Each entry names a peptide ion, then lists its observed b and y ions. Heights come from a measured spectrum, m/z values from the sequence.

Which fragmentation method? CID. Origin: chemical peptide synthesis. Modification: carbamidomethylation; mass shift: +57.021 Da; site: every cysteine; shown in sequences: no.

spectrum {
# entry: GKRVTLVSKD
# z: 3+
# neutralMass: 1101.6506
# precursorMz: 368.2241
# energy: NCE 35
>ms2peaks
1) peak 134.045 146 (y1)
2) peak 171.616 31 (b3++)
3) peak 186.124 42 (b2)
4) peak 221.150 31 (b4++)
5) peak 224.624 125 (y4++)
6) peak 262.140 229 (y2)
7) peak 271.674 104 (b5++)
8) peak 281.166 94 (y5++)
9) peak 328.216 635 (b6++)
10) peak 331.690 31 (y6++)
11) peak 342.225 73 (b3)
12) peak 349.172 624 (y3)
13) peak 377.750 187 (b7++)
14) peak 421.266 156 (b8++)
15) peak 441.293 198 (b4)
16) peak 448.240 999 (y4)
17) peak 459.274 437 (y8++)
18) peak 485.314 500 (b9++)
19) peak 542.341 156 (b5)
20) peak 561.324 291 (y5)
21) peak 655.425 146 (b6)
22) peak 662.372 31 (y6)
23) peak 754.493 166 (b7)
24) peak 841.525 62 (b8)
}

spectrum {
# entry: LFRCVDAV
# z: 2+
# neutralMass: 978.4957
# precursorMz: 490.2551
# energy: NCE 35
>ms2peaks
1) peak 189.123 110 (y2)
2) peak 261.160 50 (b2)
3) peak 304.150 50 (y3)
4) peak 338.684 20 (b5++)
5) peak 360.179 10 (y6++)
6) peak 396.197 80 (b6++)
7) peak 403.219 10 (y4)
8) peak 417.261 529 (b3)
9) peak 431.716 999 (b7++)
10) peak 433.713 20 (y7++)
11) peak 563.249 40 (y5)
12) peak 577.292 30 (b4)
13) peak 676.360 250 (b5)
14) peak 719.350 160 (y6)
15) peak 791.387 280 (b6)
16) peak 862.424 330 (b7)
17) peak 866.419 20 (y7)
}

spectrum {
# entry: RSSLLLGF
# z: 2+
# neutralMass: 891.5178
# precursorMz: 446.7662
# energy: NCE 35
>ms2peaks
1) peak 166.086 380 (y1)
2) peak 223.108 639 (y2)
3) peak 279.174 20 (b5++)
4) peak 331.172 10 (b3)
5) peak 336.192 390 (y3)
6) peak 364.227 200 (b7++)
7) peak 557.341 390 (b5)
8) peak 649.392 20 (y6)
9) peak 670.425 999 (b6)
10) peak 727.446 480 (b7)
}

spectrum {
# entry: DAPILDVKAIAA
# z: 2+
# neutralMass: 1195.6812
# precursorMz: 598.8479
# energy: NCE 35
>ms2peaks
1) peak 284.124 20 (b3)
2) peak 345.213 10 (y4)
3) peak 397.208 50 (b4)
4) peak 462.263 30 (b9++)
5) peak 473.308 60 (y5)
6) peak 505.816 999 (y10++)
7) peak 510.292 120 (b5)
8) peak 518.805 190 (b10++)
9) peak 541.334 20 (y11++)
10) peak 554.324 699 (b11++)
11) peak 572.377 50 (y6)
12) peak 625.319 30 (b6)
13) peak 687.404 150 (y7)
14) peak 724.388 100 (b7)
15) peak 800.488 110 (y8)
16) peak 852.483 20 (b8)
17) peak 913.572 20 (y9)
18) peak 923.520 90 (b9)
19) peak 1010.624 20 (y10)
20) peak 1036.604 430 (b10)
}

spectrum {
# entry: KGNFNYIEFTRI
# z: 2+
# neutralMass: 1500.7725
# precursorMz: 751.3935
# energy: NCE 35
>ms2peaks
1) peak 300.167 38 (b3)
2) peak 389.251 19 (y3)
3) peak 419.216 58 (b7++)
4) peak 447.235 77 (b4)
5) peak 528.280 58 (y8++)
6) peak 536.319 58 (y4)
7) peak 557.272 38 (b9++)
8) peak 561.278 96 (b5)
9) peak 601.814 58 (y9++)
10) peak 607.796 58 (b10++)
11) peak 665.362 96 (y5)
12) peak 685.846 980 (b11++)
13) peak 687.346 77 (y11++)
14) peak 724.341 307 (b6)
15) peak 778.446 999 (y6)
16) peak 837.425 58 (b7)
17) peak 941.509 941 (y7)
18) peak 966.468 38 (b8)
19) peak 1055.552 884 (y8)
20) peak 1113.536 19 (b9)
21) peak 1202.620 327 (y9)
22) peak 1316.663 269 (y10)
23) peak 1373.685 960 (y11)
}

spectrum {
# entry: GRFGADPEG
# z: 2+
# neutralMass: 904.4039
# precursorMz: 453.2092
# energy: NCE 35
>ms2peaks
1) peak 205.082 10 (y2)
2) peak 214.130 20 (b2)
3) peak 302.135 280 (y3)
4) peak 302.646 40 (b6++)
5) peak 351.172 40 (b7++)
6) peak 415.693 999 (b8++)
7) peak 417.162 80 (y4)
8) peak 418.220 20 (b4)
9) peak 489.257 80 (b5)
10) peak 604.284 360 (b6)
11) peak 692.289 20 (y7)
12) peak 701.337 40 (b7)
}

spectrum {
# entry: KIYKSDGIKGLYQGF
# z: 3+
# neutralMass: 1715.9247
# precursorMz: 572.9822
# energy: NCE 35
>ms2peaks
1) peak 166.086 40 (y1)
2) peak 223.108 140 (y2)
3) peak 242.186 10 (b2)
4) peak 351.166 20 (y3)
5) peak 368.205 50 (b6++)
6) peak 405.250 50 (b3)
7) peak 453.258 10 (b8++)
8) peak 491.771 20 (y9++)
9) peak 514.230 30 (y4)
10) peak 517.306 30 (b9++)
11) peak 533.345 20 (b4)
12) peak 545.816 20 (b10++)
13) peak 549.285 20 (y10++)
14) peak 602.358 60 (b11++)
15) peak 620.377 20 (b5)
16) peak 627.314 20 (y5)
17) peak 656.848 10 (y12++)
18) peak 684.335 340 (y6)
19) peak 735.404 30 (b6)
20) peak 738.380 70 (y13++)
21) peak 747.919 999 (b13++)
22) peak 776.430 609 (b14++)
23) peak 794.922 250 (y14++)
24) peak 812.430 20 (y7)
25) peak 905.509 30 (b8)
26) peak 982.536 20 (y9)
}

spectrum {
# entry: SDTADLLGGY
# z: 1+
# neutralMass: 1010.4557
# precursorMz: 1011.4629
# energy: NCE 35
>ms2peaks
1) peak 409.208 40 (y4)
2) peak 490.178 60 (b5)
3) peak 522.292 90 (y5)
4) peak 603.262 330 (b6)
5) peak 637.319 60 (y6)
6) peak 708.356 30 (y7)
7) peak 716.346 999 (b7)
8) peak 773.368 509 (b8)
9) peak 809.404 60 (y8)
10) peak 830.389 789 (b9)
}

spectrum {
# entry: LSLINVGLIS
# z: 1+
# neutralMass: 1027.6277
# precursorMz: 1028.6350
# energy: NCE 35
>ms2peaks
1) peak 488.308 20 (y5)
2) peak 541.334 30 (b5)
3) peak 602.351 70 (y6)
4) peak 640.403 130 (b6)
5) peak 697.424 100 (b7)
6) peak 715.435 20 (y7)
7) peak 810.508 519 (b8)
8) peak 828.519 10 (y8)
9) peak 923.592 999 (b9)
}

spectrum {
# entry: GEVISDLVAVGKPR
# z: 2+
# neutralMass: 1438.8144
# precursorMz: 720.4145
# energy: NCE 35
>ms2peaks
1) peak 272.172 140 (y2)
2) peak 286.140 130 (b3)
3) peak 399.224 60 (b4)
4) peak 400.267 120 (y3)
5) peak 420.277 20 (y8++)
6) peak 457.288 619 (y4)
7) peak 477.790 20 (y9++)
8) peak 486.256 50 (b5)
9) peak 521.306 170 (y10++)
10) peak 556.357 310 (y5)
11) peak 577.848 360 (y11++)
12) peak 601.283 80 (b6)
13) peak 627.394 999 (y6)
14) peak 633.359 20 (b13++)
15) peak 691.904 240 (y13++)
16) peak 726.462 270 (y7)
17) peak 813.435 120 (b8)
18) peak 839.546 320 (y8)
19) peak 884.472 200 (b9)
20) peak 954.573 250 (y9)
21) peak 983.541 160 (b10)
22) peak 1040.562 70 (b11)
23) peak 1041.605 639 (y10)
24) peak 1154.689 160 (y11)
25) peak 1168.657 30 (b12)
26) peak 1253.758 20 (y12)
27) peak 1265.710 10 (b13)
}

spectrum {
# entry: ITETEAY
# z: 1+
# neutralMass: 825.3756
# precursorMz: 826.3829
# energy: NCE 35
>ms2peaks
1) peak 253.118 12 (y2)
2) peak 344.182 60 (b3)
3) peak 382.161 24 (y3)
4) peak 445.229 96 (b4)
5) peak 483.209 72 (y4)
6) peak 574.272 470 (b5)
7) peak 612.251 72 (y5)
8) peak 645.309 999 (b6)
9) peak 713.299 12 (y6)
}

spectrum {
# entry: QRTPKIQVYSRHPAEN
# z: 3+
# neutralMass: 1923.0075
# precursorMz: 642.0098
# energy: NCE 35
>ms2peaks
1) peak 242.137 45 (b4++)
2) peak 262.103 45 (y2)
3) peak 284.130 15 (y5++)
4) peak 362.180 45 (y6++)
5) peak 362.727 15 (b6++)
6) peak 426.756 61 (b7++)
7) peak 430.193 303 (y4)
8) peak 476.290 30 (b8++)
9) peak 483.267 45 (b4)
10) peak 487.228 30 (y8++)
11) peak 536.762 30 (y9++)
12) peak 557.822 212 (b9++)
13) peak 567.252 136 (y5)
14) peak 601.338 121 (b10++)
15) peak 611.362 273 (b5)
16) peak 657.333 45 (y11++)
17) peak 679.389 91 (b11++)
18) peak 721.381 15 (y12++)
19) peak 723.353 45 (y6)
20) peak 724.446 76 (b6)
21) peak 747.918 999 (b12++)
22) peak 769.907 45 (y13++)
23) peak 796.444 61 (b13++)
24) peak 810.385 197 (y7)
25) peak 820.431 91 (y14++)
26) peak 831.963 363 (b14++)
27) peak 852.505 15 (b7)
28) peak 896.484 333 (b15++)
29) peak 898.482 61 (y15++)
30) peak 951.573 30 (b8)
31) peak 973.449 227 (y8)
32) peak 1072.517 121 (y9)
33) peak 1201.669 15 (b10)
}